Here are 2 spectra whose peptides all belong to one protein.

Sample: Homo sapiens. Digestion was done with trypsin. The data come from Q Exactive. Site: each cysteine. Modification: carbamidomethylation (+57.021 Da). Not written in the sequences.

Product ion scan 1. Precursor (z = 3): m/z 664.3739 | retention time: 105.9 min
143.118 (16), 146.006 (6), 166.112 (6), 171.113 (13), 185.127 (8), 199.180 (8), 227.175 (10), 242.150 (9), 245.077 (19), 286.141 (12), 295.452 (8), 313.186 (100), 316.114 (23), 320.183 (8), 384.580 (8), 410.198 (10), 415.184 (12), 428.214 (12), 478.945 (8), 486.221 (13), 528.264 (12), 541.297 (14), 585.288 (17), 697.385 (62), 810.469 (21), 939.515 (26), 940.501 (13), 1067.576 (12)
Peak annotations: 185.13 (y1) | 313.19 (y2) | 428.21 (y3) | 541.30 (y4) | 697.39 (y6) | 810.47 (y7) | 939.52 (y8) | 1067.58 (y9) | 171.11 (b2) | 286.14 (b3) | 415.18 (b4) | 486.22 (b5) | 585.29 (b6) | 410.20 (y3-H2O) | 143.12 (a2) | 199.18 (int IL-CO) | 227.18 (int IL) | 242.15 (int LQ) | 245.08 (int DE) | 316.11 (int DEA)
Candidate sequences: {"AVDEAVILLQEIGVLDQR[Label:13C(6)15N(4)]": "99%"}

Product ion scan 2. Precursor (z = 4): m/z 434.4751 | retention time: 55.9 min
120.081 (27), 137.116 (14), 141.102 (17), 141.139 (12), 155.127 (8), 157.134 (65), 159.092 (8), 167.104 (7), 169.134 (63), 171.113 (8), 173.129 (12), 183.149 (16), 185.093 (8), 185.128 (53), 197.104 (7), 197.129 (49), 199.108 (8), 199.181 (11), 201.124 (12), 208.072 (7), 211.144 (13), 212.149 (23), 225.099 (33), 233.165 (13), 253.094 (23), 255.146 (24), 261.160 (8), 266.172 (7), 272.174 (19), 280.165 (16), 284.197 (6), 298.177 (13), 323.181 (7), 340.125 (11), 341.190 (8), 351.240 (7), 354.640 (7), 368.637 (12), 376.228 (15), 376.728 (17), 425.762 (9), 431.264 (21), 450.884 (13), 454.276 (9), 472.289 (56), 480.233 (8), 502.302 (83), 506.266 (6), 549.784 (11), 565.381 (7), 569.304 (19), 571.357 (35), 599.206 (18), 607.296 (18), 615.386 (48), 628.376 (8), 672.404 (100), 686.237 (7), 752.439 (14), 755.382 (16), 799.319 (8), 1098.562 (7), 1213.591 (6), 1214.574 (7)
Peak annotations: 284.20 (y2) | 431.26 (y3) | 502.30 (y4) | 615.39 (y5) | 752.44 (y6) | 376.73 (y6²⁺) | 506.27 (y9²⁺) | 1098.56 (y10) | 549.78 (y10²⁺) | 1213.59 (y11) | 607.30 (y11²⁺) | 450.88 (y12³⁺) | 185.13 (b2) | 157.13 (a2) | 340.13 (int SHD) | 120.08 (F immonium)
Candidate sequences: {"ALLSHDSGSDHLAFVR[Label:13C(6)15N(4)]": "99%"}

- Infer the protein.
  ATP-dependent RNA helicase DHX30 (DHX30, Q7L2E3).

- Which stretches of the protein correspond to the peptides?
  AVDEAVILLQEIGVLDQR (847-864), ALLSHDSGSDHLAFVR (926-941).

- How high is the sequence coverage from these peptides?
  34 of 1194 residues covered (3%).